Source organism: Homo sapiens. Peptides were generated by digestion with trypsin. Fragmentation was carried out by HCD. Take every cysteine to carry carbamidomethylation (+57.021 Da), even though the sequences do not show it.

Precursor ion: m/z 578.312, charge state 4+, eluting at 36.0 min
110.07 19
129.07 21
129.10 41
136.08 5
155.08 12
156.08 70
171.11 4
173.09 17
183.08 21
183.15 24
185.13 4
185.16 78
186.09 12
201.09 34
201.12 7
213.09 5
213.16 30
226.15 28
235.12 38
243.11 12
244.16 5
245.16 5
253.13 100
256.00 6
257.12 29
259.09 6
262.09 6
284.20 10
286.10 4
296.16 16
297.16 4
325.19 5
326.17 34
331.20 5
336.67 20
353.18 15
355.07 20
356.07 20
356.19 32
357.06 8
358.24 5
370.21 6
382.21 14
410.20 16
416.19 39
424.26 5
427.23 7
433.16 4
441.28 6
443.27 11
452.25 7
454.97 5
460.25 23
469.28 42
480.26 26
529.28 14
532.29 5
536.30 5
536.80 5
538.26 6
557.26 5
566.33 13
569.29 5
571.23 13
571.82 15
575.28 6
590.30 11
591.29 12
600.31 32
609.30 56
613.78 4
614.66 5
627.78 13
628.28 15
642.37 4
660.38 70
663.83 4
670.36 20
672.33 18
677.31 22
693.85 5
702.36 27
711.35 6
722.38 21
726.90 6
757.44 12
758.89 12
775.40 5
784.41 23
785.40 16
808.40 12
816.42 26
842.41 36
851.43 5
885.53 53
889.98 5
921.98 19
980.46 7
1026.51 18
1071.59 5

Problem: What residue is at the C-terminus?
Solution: Residue: lysine (K).

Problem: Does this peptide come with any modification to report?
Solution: Yes, oxidation on M11.

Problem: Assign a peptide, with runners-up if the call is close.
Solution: VIAGQPLDINM(+15.99)AGEPKPYRPK 99%

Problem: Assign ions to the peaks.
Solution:
mz,ion
244.16,y2 +PK
660.38,y5 +PYR
885.53,y7 +PK
443.27,y7(2+)
1071.59,y9 +GE
536.30,y9(2+)
571.82,y10(2+) +A
702.36,y12(2+) +NM(+15.99)
758.89,y13(2+) +I
816.42,y14(2+) +D
614.66,y16(3+) +PL
213.16,b2 +VI
284.20,b3 +A
469.28,b5 +GQ
566.33,b6 +P
129.10,y1-H2O
226.15,y2-H2O
670.36,y12-CH4SO(2+)
693.85,y12-NH3(2+)
726.90,y13-CH4SO(2+)
784.41,y14-CH4SO(2+)
452.25,b5-NH3
185.16,a2
441.28,a5
257.12,internal-AGQ
326.17,internal-PLD
370.21,internal-IAGQ
642.37,internal-PKPYR
136.08,imm Y
536.80,y9(2+) iso1

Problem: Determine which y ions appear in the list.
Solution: y2, y5, y7, y9, y10, y12, y13, y14 and y16.